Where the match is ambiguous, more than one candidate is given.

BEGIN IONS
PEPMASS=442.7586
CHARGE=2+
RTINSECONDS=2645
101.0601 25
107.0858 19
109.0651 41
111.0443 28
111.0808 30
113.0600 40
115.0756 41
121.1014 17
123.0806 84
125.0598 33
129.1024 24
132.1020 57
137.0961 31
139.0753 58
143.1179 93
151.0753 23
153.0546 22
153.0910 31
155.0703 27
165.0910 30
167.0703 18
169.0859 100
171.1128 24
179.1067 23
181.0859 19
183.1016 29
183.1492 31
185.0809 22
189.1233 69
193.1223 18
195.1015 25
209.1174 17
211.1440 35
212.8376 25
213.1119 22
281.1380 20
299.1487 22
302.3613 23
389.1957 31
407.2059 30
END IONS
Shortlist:
1. GLTDPIVGL 40%
Measured neutral mass: 883.503 Da
Fragment ions:
* 132.1020 = y1
* 189.1233 = y2
* 171.1128 = b2
* 143.1179 = a2

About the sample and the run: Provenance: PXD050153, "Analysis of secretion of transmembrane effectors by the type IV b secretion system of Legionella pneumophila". organism=Legionella pneumophila. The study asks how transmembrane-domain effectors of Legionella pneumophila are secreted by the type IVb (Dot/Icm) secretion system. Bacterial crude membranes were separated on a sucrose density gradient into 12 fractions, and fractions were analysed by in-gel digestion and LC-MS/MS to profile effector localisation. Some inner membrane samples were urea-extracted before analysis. The protease used was trypsin. Mass spectrometer: Q Exactive. Fragmentation method: HCD.